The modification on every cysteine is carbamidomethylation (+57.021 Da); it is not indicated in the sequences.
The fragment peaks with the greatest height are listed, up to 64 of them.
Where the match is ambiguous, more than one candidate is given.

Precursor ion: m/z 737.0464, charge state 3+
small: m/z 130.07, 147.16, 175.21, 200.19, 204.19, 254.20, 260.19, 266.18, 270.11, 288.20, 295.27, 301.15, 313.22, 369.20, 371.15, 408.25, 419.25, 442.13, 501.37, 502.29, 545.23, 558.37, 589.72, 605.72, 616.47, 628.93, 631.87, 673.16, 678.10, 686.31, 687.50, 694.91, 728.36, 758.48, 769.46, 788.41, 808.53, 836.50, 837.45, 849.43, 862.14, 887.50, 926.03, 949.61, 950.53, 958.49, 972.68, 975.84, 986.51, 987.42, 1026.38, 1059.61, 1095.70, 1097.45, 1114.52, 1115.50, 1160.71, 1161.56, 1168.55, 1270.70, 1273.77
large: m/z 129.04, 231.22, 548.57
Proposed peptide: KHYEDPSAADPRPSAVEVIK (0.90)
Modified residues: none
Chemical formula: C97H153N27O32
Theoretical neutral mass: 2208.1175 Da
Mass error: -0.1 ppm
Matched intensity: 44%
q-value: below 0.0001
Source protein: Carbamoyl phosphate synthase large chain (carB, A0QWS5)
Protein positions: 1022-1041
Protein's organism: Mycolicibacterium smegmatis
Order not fixed by the main ion series: K1-H2, Y3-E4, P6-D10, P11-E17
Interpreted peaks:
- y1, 147.16
- y2, 260.19
- y10, 1095.70
- y10++, 548.57
- y18++, 972.68
- b2, 266.18
- b4, 558.37
- b5, 673.16
- b10, 1114.52
- b17++, 926.03
- y1-H2O, 129.04
- y7-NH3, 728.36
- b10-NH3, 1097.45
- b10 isotope, 1115.50

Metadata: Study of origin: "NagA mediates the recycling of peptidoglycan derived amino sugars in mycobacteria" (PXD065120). The sample was sourced from Mycolicibacterium smegmatis. Conditions of this sample: material: whole cells; medium: Middlebrook 7H9; time: mid-exponential phase (OD600 0.8); genotype: wild type. Proteins were subjected to digestion with trypsin. Run on Orbitrap Fusion. The fragment scans are low resolution (about ±0.5 m/z).